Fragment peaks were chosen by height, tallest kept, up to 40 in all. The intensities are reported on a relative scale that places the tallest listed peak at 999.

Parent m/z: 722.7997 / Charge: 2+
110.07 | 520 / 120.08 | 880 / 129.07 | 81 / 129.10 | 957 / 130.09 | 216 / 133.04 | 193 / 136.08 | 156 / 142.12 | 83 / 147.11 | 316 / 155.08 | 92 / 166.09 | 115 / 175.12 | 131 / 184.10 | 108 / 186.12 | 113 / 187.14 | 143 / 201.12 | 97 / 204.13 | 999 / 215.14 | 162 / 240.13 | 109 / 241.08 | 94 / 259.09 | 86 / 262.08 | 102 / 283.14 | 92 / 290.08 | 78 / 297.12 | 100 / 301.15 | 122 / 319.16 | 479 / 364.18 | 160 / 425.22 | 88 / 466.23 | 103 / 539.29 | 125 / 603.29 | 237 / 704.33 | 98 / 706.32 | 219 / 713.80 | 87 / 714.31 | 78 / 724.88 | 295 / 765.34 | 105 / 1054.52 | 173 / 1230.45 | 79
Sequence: LTC[Carbamidomethyl]EEEEEKMF
ID confidence: 0.65
What each peak is:
166.09  y1 +F
297.12  y2 +M
425.22  y3 +K
1230.45  y9
215.14  b2 +LT
187.14  a2
713.80  parent-H2O^2
120.08  immonium F
133.04  immonium C(cam)

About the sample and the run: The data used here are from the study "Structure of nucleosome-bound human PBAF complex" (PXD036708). The specimen is from Homo sapiens. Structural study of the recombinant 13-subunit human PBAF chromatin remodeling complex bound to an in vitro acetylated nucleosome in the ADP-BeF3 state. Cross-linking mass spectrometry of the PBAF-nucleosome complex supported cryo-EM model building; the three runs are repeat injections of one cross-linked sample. Sample details: strain: Expi293F; material: purified recombinant PBAF complex bound to acetylated nucleosome; treatment: DSS cross-linking with ADP-BeF3. The digestion used trypsin. Fragmentation by HCD; spectra measured on Q Exactive.